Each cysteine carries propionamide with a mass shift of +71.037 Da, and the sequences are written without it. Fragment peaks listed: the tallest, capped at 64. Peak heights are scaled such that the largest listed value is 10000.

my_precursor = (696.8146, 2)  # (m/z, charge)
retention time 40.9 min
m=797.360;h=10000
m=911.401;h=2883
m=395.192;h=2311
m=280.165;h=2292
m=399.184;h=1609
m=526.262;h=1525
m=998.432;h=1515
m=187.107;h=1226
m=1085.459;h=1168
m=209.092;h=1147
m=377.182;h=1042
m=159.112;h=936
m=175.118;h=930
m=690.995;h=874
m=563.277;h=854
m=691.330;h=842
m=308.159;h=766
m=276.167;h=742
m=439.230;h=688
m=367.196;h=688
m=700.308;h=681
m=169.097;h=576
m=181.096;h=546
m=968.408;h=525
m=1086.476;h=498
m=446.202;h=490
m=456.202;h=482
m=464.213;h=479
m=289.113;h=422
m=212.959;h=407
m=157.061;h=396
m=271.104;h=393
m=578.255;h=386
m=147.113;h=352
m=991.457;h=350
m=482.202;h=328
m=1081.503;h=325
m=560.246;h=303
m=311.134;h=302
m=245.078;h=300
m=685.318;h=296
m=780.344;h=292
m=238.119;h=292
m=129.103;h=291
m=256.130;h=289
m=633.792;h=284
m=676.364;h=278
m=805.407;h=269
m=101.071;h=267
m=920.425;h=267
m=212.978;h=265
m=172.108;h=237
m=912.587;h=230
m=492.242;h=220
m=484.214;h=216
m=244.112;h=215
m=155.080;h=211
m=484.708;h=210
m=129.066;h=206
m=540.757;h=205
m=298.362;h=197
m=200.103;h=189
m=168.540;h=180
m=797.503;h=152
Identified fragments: 101.071 [imm(Q)] | 159.112 [int VS-CO] | 169.097 [int VS-H2O] | 175.118 [y1] | 181.096 [a2] | 187.107 [int VS] | 209.092 [b2] | 271.104 [int SSN-H2O] | 276.167 [y2] | 280.165 [a3] | 289.113 [int SSN] | 308.159 [b3] | 367.196 [a4] | 377.182 [b4-H2O] | 395.192 [b4] | 399.184 [y6^2] | 439.230 [y3] | 456.202 [y7^2] | 464.213 [b5-H2O] | 526.262 [y4] | 578.255 [b6-H2O] | 700.308 [y5] | 797.360 [y6] | 911.401 [y7] | 998.432 [y8] | 1085.459 [y9]
ID: (pyro)-QPVSSNPCSYTR, probability 99%
Mods: cyclisation to pyroglutamate on the N-terminus | Formula: C58H89N17O21S | Calculated mass: 1391.6140 Da | Mass error: +0.5 ppm | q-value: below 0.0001 | Source protein: Low-density lipoprotein receptor-related protein 2 (LRP2, F1N6H1) | Protein positions: 1696-1707 | Precursor neutral mass: 1391.615 Da

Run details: Organism: Bos taurus. Sample details: strain: German Holstein; material: kidney cortex and medulla; medium: total mixed ration, 15% crude protein. Protein digestion was performed with trypsin. The spectra were recorded on Q Exactive HF.